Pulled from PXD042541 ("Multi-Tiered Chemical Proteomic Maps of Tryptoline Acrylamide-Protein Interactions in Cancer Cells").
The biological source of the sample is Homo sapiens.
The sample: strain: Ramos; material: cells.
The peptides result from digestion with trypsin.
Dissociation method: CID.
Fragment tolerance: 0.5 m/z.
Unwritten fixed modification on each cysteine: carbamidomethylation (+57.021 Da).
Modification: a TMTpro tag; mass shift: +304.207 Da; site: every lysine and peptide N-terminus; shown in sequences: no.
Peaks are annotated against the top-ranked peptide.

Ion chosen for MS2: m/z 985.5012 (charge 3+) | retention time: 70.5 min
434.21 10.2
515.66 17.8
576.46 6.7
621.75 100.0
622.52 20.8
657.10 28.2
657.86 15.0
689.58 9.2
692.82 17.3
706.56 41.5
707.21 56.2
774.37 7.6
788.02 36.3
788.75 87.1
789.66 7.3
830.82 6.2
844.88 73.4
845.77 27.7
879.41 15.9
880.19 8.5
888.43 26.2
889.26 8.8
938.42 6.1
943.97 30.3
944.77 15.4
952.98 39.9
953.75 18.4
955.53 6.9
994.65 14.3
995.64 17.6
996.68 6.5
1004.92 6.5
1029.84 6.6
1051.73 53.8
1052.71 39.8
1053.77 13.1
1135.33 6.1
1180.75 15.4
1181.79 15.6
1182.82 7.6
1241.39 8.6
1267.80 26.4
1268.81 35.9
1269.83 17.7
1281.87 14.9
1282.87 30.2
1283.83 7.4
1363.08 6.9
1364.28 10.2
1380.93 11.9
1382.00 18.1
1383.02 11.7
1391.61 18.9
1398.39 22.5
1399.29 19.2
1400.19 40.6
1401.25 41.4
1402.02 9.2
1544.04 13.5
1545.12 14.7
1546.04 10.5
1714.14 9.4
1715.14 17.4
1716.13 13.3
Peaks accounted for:
  994.65 y9
  1051.73 y10 +G
  1180.75 y11 +E
  434.21 b1 +E
  515.66 b3²⁺ +KY
  621.75 b5²⁺ +PD
  657.10 b6²⁺ +A
  706.56 b7²⁺ +V
  788.02 b8²⁺ +Y
  844.88 b9²⁺ +L
  888.43 b10²⁺ +S
  952.98 b11²⁺ +E
  1052.71 y10+i
Candidate: EKYPDAVYLSEGPSSCSMGIR, 99%
Molecular formula: C116[13C]14H206N28[15N]4O41S2
Calculated monoisotopic mass: 2953.4811 Da
Explained intensity: 36%
Bonds covered: 10 of 20
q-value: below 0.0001
Protein: Centromere protein P (CENPP, Q6IPU0)
Protein positions: 189-209
Species: Homo sapiens
Measured neutral mass: 2953.482 Da
Order not shown by the fragments: K2-Y3, P4-D5, P13-R21